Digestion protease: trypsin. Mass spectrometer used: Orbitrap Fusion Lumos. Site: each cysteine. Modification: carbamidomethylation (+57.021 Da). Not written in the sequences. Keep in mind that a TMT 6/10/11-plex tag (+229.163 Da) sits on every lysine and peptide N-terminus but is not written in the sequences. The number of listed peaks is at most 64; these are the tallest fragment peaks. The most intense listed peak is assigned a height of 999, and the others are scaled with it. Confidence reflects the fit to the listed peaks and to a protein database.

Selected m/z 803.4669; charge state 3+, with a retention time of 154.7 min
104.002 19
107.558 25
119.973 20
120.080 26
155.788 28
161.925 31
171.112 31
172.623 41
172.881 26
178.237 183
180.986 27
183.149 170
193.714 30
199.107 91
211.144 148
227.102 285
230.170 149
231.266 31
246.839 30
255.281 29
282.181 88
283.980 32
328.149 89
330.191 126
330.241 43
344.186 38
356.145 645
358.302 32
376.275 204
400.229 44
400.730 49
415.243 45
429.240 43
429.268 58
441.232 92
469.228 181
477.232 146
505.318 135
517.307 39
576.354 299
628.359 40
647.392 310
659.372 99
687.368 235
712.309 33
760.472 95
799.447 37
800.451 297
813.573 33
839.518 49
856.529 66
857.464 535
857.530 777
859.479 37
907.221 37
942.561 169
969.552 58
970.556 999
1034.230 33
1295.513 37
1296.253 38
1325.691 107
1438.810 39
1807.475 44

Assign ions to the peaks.
  376.28 y1+ +K
  505.32 y2+ +E
  576.35 y3+ +A
  647.39 y4+ +A
  760.47 y5+ +L
  857.53 y6+ +P
  429.27 y6++
  477.23 b2+ +SC
  687.37 b4+ +PI
  800.45 b5+ +I
  970.56 b7+ +GI
  1325.69 b10+ +PEE
  839.52 y6-H2O+
  659.37 a4+
  942.56 a7+
  171.11 int. IG
  183.15 int. PI-CO
  199.11 int. PE-CO
  211.14 int. PI
  227.10 int. PE
  282.18 int. PLA
  356.15 int. PEE
  469.23 int. IPEE
  230.17 cleaved tag

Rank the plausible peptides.
1) SCPIIGIPEELIPLAAEK | confident, 99%